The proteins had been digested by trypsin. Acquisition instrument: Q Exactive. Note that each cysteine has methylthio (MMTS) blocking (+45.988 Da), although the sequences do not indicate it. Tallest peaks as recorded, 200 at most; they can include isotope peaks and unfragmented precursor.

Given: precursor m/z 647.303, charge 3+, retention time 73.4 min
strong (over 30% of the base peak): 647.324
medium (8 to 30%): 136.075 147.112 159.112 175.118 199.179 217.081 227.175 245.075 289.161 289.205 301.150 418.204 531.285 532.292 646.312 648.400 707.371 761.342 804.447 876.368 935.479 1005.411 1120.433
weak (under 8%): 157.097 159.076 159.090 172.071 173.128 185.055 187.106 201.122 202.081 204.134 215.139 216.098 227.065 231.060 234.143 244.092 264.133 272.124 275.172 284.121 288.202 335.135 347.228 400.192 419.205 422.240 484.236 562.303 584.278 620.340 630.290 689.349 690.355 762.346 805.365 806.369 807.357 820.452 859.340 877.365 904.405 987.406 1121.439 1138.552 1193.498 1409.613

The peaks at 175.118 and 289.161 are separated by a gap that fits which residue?
The step is 114.043; asparagine (N) has residue mass 114.043 and matches it.

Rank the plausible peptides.
KLSQYSIDEDDDIENR (secure)

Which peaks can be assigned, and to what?
175.118 (y1+) | 289.161 (y2+) | 418.204 (y3+) | 531.285 (y4+) | 761.342 (y6+) | 876.368 (y7+) | 1005.411 (y8+) | 1120.433 (y9+) | 620.340 (b5+) | 707.371 (b6+) | 820.452 (b7+) | 935.479 (b8+) | 1409.613 (b12+) | 400.192 (y3-H2O+) | 859.340 (y7-NH3+) | 987.406 (y8-H2O+) | 173.128 (int(LS-CO)) | 201.122 (int(LS)) | 216.098 (int(SQ)) | 217.081 (int(DE-CO)) | 227.065 (int(DE-H2O)) | 231.060 (int(DD)) | 244.092 (int(EN)) | 245.075 (int(DE)) | 136.075 (immonium Y) | 419.205 (y3+ iso1) | 532.292 (y4+ iso1) | 762.346 (y6+ iso1) | 877.365 (y7+ iso1) | 1121.439 (y9+ iso1)

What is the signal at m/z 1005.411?
That peak, m/z 1005.411, is y8+: the last 8 residues (EDDDIENR), charge 1+.